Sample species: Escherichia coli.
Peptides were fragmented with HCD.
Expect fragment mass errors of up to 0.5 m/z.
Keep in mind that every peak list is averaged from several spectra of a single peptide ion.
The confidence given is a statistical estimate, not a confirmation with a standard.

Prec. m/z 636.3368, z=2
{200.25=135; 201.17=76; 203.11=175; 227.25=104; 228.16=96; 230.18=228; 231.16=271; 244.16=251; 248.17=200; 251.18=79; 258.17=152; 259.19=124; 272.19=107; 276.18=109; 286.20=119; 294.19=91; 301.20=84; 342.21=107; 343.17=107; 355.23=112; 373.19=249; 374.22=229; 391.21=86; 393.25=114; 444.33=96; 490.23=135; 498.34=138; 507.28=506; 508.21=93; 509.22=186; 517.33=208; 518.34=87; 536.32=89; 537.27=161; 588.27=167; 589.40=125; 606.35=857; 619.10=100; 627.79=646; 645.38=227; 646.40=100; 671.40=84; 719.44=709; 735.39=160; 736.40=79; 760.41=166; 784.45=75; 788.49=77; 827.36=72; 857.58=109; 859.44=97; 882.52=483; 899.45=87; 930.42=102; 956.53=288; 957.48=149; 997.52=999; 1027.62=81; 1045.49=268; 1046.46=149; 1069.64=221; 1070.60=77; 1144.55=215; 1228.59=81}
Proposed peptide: AMLGDLNIAEPK
Match confidence: 99%
Mods: none
Chemical formula: C55H94N14O18S
Monoisotopic mass: 1270.6591 Da
Share of listed intensity explained: 19%
Protein match: Acetyl-coenzyme A carboxylase carboxyl transferase subunit beta (accD, P0A9Q5)
Species: Escherichia coli
Fragment annotation: 244.16 = y_2; 444.33 = y_4; 671.40 = y_6; 784.45 = y_7; 956.53 = y_9; 1069.64 = y_10; 203.11 = b_2; 355.23 = b_4-18 or y_3-18; 373.19 = y_3 or b_4; 882.52 = b_9-17 or y_8-17; 899.45 = y_8 or b_9; 957.48 = y_9+i; 1070.60 = y_10+i